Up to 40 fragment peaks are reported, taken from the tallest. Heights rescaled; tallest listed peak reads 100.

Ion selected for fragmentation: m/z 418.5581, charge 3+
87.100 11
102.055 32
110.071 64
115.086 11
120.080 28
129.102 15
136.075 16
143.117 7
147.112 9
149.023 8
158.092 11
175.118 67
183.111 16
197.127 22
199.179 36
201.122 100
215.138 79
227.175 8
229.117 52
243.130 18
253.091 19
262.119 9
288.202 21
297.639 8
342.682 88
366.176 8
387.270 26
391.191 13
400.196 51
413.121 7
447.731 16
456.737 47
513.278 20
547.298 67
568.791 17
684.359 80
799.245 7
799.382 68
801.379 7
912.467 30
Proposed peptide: VEILDHC[+57.0215]VLR (very high, 99%)
PTMs: carbamidomethylation on C7
Elemental formula: C54H92N16O16S
Calculated mass: 1252.6598 Da
Share of listed intensity explained: 86%
Protein: Bifunctional protein GlmU (glmU, A0A0K2GFU2)
Residues whose order the peaks leave open: V1-E2
Peak assignments:
immonium E 102.055
immonium H 110.071
y1-17 158.092
y1 175.118
internal IL-28 199.179
a2 201.122
internal EI-28 215.138
internal IL 227.175
b2 229.117
internal EI 243.130
internal DH 253.091
y2 288.202
y5(2+) 342.682
internal LDH 366.176
y3 387.270
y6-18(2+) 391.191
y6(2+) 400.196
internal DHC[+57.0215] 413.121
y7-18(2+) 447.731
y7(2+) 456.737
y8(2+) 513.278
y4 547.298
y9-18(2+) 568.791
y5 684.359
y6 799.382
y7 912.467

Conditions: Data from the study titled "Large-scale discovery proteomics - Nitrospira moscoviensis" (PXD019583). The origin of the sample is Nitrospira moscoviensis. Conditions of this sample: run type: fraction series; strain: M-1; genome: NZ_CP011801.1; material: cells; medium: NOB mineral salts medium with nitrite; setting: membrane bioreactor, steady state; extract: soluble protein fraction, high pH reversed-phase fractionated; fraction: high pH fraction 4. The proteins had been digested by trypsin. Mass spectrometer: Q Exactive.